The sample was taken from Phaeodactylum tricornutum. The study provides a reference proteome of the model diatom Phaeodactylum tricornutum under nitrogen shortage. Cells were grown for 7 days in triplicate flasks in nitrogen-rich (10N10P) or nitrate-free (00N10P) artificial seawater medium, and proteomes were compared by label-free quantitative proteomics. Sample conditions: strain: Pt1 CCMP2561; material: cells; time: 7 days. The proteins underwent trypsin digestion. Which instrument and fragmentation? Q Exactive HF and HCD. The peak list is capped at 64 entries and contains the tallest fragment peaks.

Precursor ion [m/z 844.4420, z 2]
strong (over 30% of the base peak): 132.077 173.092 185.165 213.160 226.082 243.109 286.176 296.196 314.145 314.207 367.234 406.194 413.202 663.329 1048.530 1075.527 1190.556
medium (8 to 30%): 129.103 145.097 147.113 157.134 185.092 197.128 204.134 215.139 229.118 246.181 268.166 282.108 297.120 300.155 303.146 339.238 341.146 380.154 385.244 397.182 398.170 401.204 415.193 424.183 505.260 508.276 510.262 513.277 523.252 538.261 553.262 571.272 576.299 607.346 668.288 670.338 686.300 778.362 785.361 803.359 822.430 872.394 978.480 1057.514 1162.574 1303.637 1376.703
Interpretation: VLTAIDPSIDSAVSDGK, 0.99
Modified residues: none
Theoretical neutral mass: 1686.8676 Da
Bond coverage: 13 of 16
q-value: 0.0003
Protein: NAD(P)-binding domain-containing protein (PHATRDRAFT_26382, B7FVE3)
Species: Phaeodactylum tricornutum
Precursor neutral mass: 1686.869 Da
Peak assignments: y1-H2O (129.103), int. TA-CO (145.097), y1 (147.113), int. TA (173.092), int. PS (185.092), a2 (185.165), int. LT-H2O (197.128), y2 (204.134), b2 (213.160), int. LT (215.139), int. ID (229.118), int. LTA-H2O (268.166), int. LTA (286.176), b3-H2O (296.196), int. AID (300.155), b3 (314.207), b4-H2O (367.234), b4 (385.244), int. TAID (401.204), y4 (406.194), int. IDPS (413.202), y5 (505.260), int. PSIDSA (571.272), y6 (576.299), y7 (663.329), y8 (778.362), y10 (978.480), y11-H2O (1057.514), y11 (1075.527), y12 (1190.556), y13 (1303.637)
Further peaks fit a co-eluting peptide: NQATINPENTVFDVK, charge 2, m/z 845.42; its peaks: b2 (243.109), y2 (246.181), b3 (314.145), b4 (415.193), y4 (508.276), y5 (607.346), y7 (822.430), y9 (1048.530), y10 (1162.574), y12 (1376.703)